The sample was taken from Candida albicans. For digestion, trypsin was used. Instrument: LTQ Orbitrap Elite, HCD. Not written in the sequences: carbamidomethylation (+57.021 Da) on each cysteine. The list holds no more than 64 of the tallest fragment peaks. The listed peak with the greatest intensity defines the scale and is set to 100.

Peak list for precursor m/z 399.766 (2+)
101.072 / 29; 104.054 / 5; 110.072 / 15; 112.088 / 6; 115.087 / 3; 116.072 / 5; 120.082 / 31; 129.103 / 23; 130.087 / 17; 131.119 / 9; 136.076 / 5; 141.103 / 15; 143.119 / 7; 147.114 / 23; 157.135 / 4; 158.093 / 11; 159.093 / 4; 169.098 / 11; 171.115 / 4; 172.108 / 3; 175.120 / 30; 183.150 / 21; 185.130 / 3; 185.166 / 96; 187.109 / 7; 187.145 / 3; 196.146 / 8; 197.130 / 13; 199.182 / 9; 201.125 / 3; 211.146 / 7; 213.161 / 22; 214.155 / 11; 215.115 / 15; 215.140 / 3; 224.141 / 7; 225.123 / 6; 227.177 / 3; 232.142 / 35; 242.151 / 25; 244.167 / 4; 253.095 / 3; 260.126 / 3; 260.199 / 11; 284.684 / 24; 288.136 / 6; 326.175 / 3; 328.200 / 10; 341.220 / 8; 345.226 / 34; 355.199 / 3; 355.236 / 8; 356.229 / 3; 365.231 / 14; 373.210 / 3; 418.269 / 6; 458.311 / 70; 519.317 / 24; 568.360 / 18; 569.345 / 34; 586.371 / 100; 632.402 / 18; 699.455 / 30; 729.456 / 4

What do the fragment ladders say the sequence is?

Precursor record: m/z 399.766 | charge 2+ | neutral mass 797.517 Da.

y ions read from the C-terminal end; the starting point is water plus a proton (19.018):
y1 175.120: +156.102 = R
y2 232.142: +57.022 = G
y3 345.226: +113.084 = L/I
y4 458.311: +113.085 = L/I
y5 586.371: +128.060 = Q
y6 699.455: +113.084 = L/I
How far from the last y ion to MH+? 99.07 = V

Series: b; read from: N-terminus; start: a proton (1.007):
b2 213.161: +212.154 = maybe L/I + V; order not shown
b3 341.220: +128.059 = Q

The matched peptide is VLQLIGR, calculated mass 797.512 Da. These steps cannot tell L from I.

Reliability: 99%
Assignments: 101.072 = Imm-Q, 112.088 = Imm-R-NH3, 143.119 = internal IG-CO, 158.093 = y1-NH3, 171.115 = internal IG, 175.120 = y1, 185.166 = a2, 199.182 = internal LI-CO, 213.161 = b2, 214.155 = internal LQ-CO, 215.115 = y2-NH3, 227.177 = internal LI, 232.142 = y2, 242.151 = internal LQ, 328.200 = y3-NH3, 341.220 = b3, 345.226 = y3, 355.236 = internal LQL, 458.311 = y4, 569.345 = y5-NH3, 586.371 = y5, 699.455 = y6